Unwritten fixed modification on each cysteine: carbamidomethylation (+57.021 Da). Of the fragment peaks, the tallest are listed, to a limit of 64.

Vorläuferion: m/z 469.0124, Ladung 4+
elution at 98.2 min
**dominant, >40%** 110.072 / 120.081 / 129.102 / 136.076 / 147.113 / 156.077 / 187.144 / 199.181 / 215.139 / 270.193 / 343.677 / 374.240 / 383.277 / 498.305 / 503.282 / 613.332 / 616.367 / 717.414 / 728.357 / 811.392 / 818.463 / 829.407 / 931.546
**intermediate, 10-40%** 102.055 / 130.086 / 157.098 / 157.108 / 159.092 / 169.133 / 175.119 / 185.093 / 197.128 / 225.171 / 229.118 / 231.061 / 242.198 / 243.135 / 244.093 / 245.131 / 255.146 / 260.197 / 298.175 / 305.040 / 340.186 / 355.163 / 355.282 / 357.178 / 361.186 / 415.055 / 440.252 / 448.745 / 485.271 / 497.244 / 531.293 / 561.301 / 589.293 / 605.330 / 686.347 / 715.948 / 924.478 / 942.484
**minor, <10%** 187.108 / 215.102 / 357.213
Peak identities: 147.113 -> y1; 260.197 -> y2; 374.240 -> y3; 503.282 -> y4; 616.367 -> y5; 717.414 -> y6; 818.463 -> y7; 931.546 -> y8; 270.193 -> b2; 383.277 -> b3; 498.305 -> b4; 613.332 -> b5; 728.357 -> b6; 829.407 -> b7; 942.484 -> b8; 129.102 -> y1-H2O; 130.086 -> y1-NH3; 357.213 -> y3-NH3; 485.271 -> y4-H2O; 811.392 -> b7-H2O; 924.478 -> b8-H2O; 242.198 -> a2; 355.282 -> a3; 187.144 -> internal TI-CO; 197.128 -> internal TI-H2O; 215.139 -> internal TI; 229.118 -> internal LD; 231.061 -> internal DD; 243.135 -> internal LE; 244.093 -> internal EN; 357.178 -> internal LEN; 102.055 -> immonium E
Match: RILDDDTIITTLENLK, probability 99%
Modified residues: none
Formula: C81H141N21O29
Mass error: +0.0 ppm
Bond coverage: 14 of 15
Protein match: Cytoplasmic dynein 1 heavy chain 1 (DYNC1H1, Q14204)
Protein positions: 3759-3774
Residues whose order the peaks leave open: R1-I2

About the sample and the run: Sampled organism(s): Homo sapiens. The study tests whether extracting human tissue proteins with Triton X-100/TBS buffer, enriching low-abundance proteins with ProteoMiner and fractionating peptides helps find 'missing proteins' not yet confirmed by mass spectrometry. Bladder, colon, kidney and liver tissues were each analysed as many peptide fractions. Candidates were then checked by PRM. Sample details: material: kidney tissue; method: LC-MS/MS, Q Exactive HF. Fragmentation = HCD.